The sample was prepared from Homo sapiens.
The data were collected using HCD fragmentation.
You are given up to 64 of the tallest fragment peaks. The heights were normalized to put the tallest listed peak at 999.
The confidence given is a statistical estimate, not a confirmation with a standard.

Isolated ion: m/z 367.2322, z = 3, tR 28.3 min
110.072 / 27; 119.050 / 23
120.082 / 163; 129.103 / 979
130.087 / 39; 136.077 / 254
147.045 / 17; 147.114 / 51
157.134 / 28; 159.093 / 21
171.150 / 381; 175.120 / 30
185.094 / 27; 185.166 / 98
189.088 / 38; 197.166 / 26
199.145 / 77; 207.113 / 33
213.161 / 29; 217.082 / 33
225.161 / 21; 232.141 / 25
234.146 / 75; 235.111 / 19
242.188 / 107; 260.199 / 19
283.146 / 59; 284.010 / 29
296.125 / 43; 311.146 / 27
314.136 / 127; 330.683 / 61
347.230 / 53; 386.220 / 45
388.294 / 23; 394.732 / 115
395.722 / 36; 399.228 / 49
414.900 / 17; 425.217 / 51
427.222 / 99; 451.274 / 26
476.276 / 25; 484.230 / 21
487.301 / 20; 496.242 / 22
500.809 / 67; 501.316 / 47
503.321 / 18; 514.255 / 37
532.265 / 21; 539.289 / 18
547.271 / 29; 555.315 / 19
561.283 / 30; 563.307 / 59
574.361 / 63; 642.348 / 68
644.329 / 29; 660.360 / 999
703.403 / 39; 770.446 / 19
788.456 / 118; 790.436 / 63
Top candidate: VVLKPSEISK
How sure: very strong, 99%
Also possible: n/a
Error: +9.0 ppm | Matched intensity: 73% | Source protein: Aldehyde dehydrogenase family 3 member B1 (ALDH3B1, P43353) | Protein's organism: Homo sapiens | Precursor neutral mass: 1098.675 Da
Matched peaks:
110.072 / 27 = ?; 119.050 / 23 = ?
120.082 / 163 = ?; 129.103 / 979 = y1-18
130.087 / 39 = y1-17; 136.077 / 254 = ?
147.045 / 17 = ?; 147.114 / 51 = y1
157.134 / 28 = ?; 159.093 / 21 = ?
171.150 / 381 = a2; 175.120 / 30 = ?
185.094 / 27 = internal-PS; 185.166 / 98 = internal-VL-28
189.088 / 38 = internal-SE-28; 197.166 / 26 = ?
199.145 / 77 = b2; 207.113 / 33 = ?
213.161 / 29 = internal-VL; 217.082 / 33 = internal-SE
225.161 / 21 = ?; 232.141 / 25 = ?
234.146 / 75 = y2; 235.111 / 19 = ?
242.188 / 107 = internal-LK; 260.199 / 19 = ?
283.146 / 59 = ?; 284.010 / 29 = ?
296.125 / 43 = internal-PSE-18; 311.146 / 27 = ?
314.136 / 127 = internal-PSE; 330.683 / 61 = y6^2+
347.230 / 53 = y3; 386.220 / 45 = y7-17^2+
388.294 / 23 = ?; 394.732 / 115 = y7^2+
395.722 / 36 = ?; 399.228 / 49 = ?
414.900 / 17 = ?; 425.217 / 51 = ?
427.222 / 99 = internal-PSEI; 451.274 / 26 = y8^2+
476.276 / 25 = y4; 484.230 / 21 = ?
487.301 / 20 = ?; 496.242 / 22 = ?
500.809 / 67 = y9^2+; 501.316 / 47 = ?
503.321 / 18 = ?; 514.255 / 37 = internal-PSEIS
532.265 / 21 = ?; 539.289 / 18 = ?
547.271 / 29 = ?; 555.315 / 19 = ?
561.283 / 30 = ?; 563.307 / 59 = y5
574.361 / 63 = ?; 642.348 / 68 = y6-18
644.329 / 29 = ?; 660.360 / 999 = y6
703.403 / 39 = ?; 770.446 / 19 = y7-18
788.456 / 118 = y7; 790.436 / 63 = ?